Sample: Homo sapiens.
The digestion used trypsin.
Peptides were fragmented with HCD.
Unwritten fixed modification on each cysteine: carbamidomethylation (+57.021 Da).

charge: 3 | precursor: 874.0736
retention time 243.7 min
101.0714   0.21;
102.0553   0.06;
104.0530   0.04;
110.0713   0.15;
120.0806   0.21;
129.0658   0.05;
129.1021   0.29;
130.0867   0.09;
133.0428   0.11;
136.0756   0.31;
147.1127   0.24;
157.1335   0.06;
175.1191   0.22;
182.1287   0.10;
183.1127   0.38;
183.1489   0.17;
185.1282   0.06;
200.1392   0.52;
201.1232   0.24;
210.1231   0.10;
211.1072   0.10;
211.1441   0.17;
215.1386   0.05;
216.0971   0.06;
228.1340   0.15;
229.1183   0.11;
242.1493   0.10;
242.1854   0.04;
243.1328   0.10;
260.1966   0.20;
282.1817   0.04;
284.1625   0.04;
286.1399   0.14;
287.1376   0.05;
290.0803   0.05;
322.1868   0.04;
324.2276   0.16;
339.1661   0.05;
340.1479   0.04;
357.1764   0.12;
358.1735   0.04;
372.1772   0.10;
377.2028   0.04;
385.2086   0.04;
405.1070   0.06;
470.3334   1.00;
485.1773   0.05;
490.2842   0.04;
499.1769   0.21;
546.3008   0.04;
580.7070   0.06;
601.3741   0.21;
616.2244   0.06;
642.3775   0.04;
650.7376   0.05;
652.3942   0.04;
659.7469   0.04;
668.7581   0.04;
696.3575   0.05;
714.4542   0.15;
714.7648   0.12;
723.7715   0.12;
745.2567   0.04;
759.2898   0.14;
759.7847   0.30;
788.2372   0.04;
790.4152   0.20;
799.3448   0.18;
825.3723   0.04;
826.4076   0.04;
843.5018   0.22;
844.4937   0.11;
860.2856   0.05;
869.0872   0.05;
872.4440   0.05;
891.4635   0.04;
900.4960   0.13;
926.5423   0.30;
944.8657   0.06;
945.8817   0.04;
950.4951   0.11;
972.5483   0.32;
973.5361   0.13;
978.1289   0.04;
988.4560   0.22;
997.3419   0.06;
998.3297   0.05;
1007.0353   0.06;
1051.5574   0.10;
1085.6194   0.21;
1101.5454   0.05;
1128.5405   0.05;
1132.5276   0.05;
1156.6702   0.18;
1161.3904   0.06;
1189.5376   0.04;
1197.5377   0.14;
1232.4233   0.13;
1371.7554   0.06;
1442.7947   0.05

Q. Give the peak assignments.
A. {"y1 +K": 147.11, "y2 +L": 260.20, "y4 +PL": 470.33, "y5 +M": 601.37, "y6 +L": 714.45, "y7 +E": 843.50, "y8 +E": 972.55, "y9 +L": 1085.62, "y10 +A": 1156.67, "y12 +SQ": 1371.76, "y13 +A": 1442.79, "y19^2": 1132.53, "b2 +QV": 228.13, "b3 +E": 357.18, "y1-H2O": 129.10, "y1-NH3": 130.09, "y2-H2O": 242.19, "b2-H2O": 210.12, "b2-NH3": 211.11, "b3-H2O": 339.17, "b3-NH3": 340.15, "b7-H2O": 860.29, "b8-H2O": 997.34, "b8-NH3": 998.33, "b8-H2O^2": 499.18, "b9-NH3": 1161.39, "b9-H2O^2": 580.71, "b10-NH3": 1232.42, "b10-H2O^2": 616.22, "b11-H2O^2": 659.75, "b12-H2O^2": 723.77, "b13-H2O^2": 759.29, "b13-NH3^2": 759.78, "a1": 101.07, "a2": 200.14, "int. AL-CO": 157.13, "int. PL-CO": 183.15, "int. AL": 185.13, "int. VE-CO": 201.12, "int. PL": 211.14, "int. LE-CO": 215.14, "int. SQ": 216.10, "int. VE": 229.12, "int. LE": 243.13, "int. ASQ": 287.14, "int. EC": 290.08, "int. PLL": 324.23, "int. ASQA": 358.17, "int. LEE": 372.18, "imm E": 102.06, "imm M": 104.05, "imm H": 110.07, "imm C(cam)": 133.04, "imm Y": 136.08}

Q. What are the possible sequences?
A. QVECMDDHYASQALEELMPLLK [99%]

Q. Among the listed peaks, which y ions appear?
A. y1, y2, y4, y5, y6, y7, y8, y9, y10, y12, y13 and y19.

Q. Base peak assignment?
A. Peak m/z 470.3334 -> y4: the last 4 residues (PLLK), charge 1+.